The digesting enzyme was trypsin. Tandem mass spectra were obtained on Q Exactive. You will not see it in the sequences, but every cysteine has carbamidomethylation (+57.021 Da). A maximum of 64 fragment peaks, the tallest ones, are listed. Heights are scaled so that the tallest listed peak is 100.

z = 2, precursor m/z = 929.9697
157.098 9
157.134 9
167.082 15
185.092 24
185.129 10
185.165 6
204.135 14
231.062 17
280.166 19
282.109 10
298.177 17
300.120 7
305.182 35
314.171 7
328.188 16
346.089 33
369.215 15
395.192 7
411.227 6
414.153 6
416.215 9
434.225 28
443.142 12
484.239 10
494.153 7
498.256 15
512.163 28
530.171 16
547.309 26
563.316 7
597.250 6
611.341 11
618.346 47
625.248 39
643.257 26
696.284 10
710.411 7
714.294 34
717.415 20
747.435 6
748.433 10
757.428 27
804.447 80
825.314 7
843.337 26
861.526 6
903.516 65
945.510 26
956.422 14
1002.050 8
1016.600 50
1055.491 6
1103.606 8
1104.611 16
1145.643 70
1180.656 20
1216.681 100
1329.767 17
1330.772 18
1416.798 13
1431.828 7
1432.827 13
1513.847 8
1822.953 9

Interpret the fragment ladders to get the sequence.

Precursor at m/z 929.9697 and 2+, hence neutral mass 1857.925 Da.

y ions, from the C-terminus, starting at water plus a proton (19.018):
y2 204.135: +185.117 = tentatively G + K, order unknown
y3 305.182: +101.047 = T
y4 434.225: +129.043 = E
y5 547.309: +113.084 = L/I
y6 618.346: +71.037 = A
y7 717.415: +99.069 = V
y8 804.447: +87.032 = S
y9 903.516: +99.069 = V
y10 1016.600: +113.084 = L/I
y11 1145.643: +129.043 = E
y12 1216.681: +71.038 = A
y13 1329.767: +113.086 = L/I
y14 1416.798: +87.031 = S
y15 1513.847: +97.049 = P
Delta (MH+ - last y): 345.09 = a stretch of undetermined residues

The b series goes from the N-terminus, and its starting value is a proton (1.007):
b2 231.062: +230.055 = maybe D + D
b3 346.089: +115.027 = D
b4 443.142: +97.053 = P
b5 530.171: +87.029 = S
b6 643.257: +113.086 = L/I
b7 714.294: +71.037 = A
b8 843.337: +129.043 = E
b9 956.422: +113.085 = L/I
b10 1055.491: +99.069 = V

Together the steps give [230.055]DPSLAELVSVALET[185.117], with each open stretch written as its mass. Mass does not tell L from I, so L stands for either.

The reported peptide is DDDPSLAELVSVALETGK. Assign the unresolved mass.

230.055 Da is DD, whose residues add up to 230.054.
185.117 Da is GK, whose residues add up to 185.116.
Total: 1857.921 Da calculated, 1857.925 Da from the precursor.

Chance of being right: 0.99
Peak labels:
| m/z | ion |
|---|---|
| 157.10 | int(PS-CO) |
| 157.13 | int(LA-CO) |
| 167.08 | int(PS-H2O) |
| 185.09 | int(PS) |
| 185.13 | int(LA) |
| 204.14 | y2 |
| 231.06 | b2 |
| 280.17 | int(PSL-H2O) |
| 282.11 | int(DPS-H2O) |
| 298.18 | int(PSL) |
| 300.12 | int(DPS) |
| 305.18 | y3 |
| 314.17 | int(LAE) |
| 346.09 | b3 |
| 369.22 | int(PSLA) |
| 416.22 | y4-H2O |
| 434.23 | y4 |
| 443.14 | b4 |
| 498.26 | int(PSLAE) |
| 512.16 | b5-H2O |
| 530.17 | b5 |
| 547.31 | y5 |
| 611.34 | int(PSLAEL) |
| 618.35 | y6 |
| 625.25 | b6-H2O |
| 643.26 | b6 |
| 696.28 | b7-H2O |
| 714.29 | b7 |
| 717.42 | y7 |
| 757.43 | y15++ |
| 804.45 | y8 |
| 843.34 | b8 |
| 903.52 | y9 |
| 956.42 | b9 |
| 1016.60 | y10 |
| 1055.49 | b10 |
| 1145.64 | y11 |
| 1216.68 | y12 |
| 1329.77 | y13 |
| 1330.77 | y13 iso1 |
| 1416.80 | y14 |
| 1513.85 | y15 |
Likely also present: VLDVTLLNELALSSLTR, charge 2, m/z 929.04; its peaks: b3 328.19, y5 563.32, y7 747.44, y10 1103.61